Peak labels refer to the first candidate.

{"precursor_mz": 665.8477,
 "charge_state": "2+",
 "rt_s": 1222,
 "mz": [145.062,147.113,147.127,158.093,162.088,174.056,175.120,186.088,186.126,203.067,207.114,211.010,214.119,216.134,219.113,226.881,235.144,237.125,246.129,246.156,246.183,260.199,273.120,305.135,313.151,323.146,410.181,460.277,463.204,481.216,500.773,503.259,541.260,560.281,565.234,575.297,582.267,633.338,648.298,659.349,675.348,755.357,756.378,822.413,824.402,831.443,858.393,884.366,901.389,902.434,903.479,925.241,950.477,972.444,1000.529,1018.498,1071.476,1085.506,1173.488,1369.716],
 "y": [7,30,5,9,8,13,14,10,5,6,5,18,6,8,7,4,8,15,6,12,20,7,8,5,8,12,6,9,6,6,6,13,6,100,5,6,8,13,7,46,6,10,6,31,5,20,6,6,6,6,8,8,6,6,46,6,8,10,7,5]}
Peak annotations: 147.11 -> y1, 246.18 -> y2, 460.28 -> y4, 575.30 -> y5, 903.48 -> y8, 1000.53 -> y9, 500.77 -> y9++, 203.07 -> b2, 756.38 -> b7, 1085.51 -> b10, 313.15 -> b3-H2O, 541.26 -> int(PTNID)
Peptide call: DSKPTNIDVDVK
Confidence in the match: secure
Other contenders: n/a
Formula: C56H95N15O22
Theoretical neutral mass: 1329.6776 Da
Error: +2.4 ppm
Intensity explained: 23%
Bonds covered: 7 of 11
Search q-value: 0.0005
Precursor neutral mass: 1329.681 Da

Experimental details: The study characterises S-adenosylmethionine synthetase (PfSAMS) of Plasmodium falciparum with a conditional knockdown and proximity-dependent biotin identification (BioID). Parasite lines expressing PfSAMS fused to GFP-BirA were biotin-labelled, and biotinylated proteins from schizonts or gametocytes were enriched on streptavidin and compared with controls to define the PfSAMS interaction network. Conditions of this sample: organism: Plasmodium falciparum; strain: NF54; extract: streptavidin pull-down of biotinylated proteins; method: nanoLC-MS/MS Orbitrap Exploris 480 DDA positive mode. The proteins underwent trypsin digestion. Fragmentation by HCD.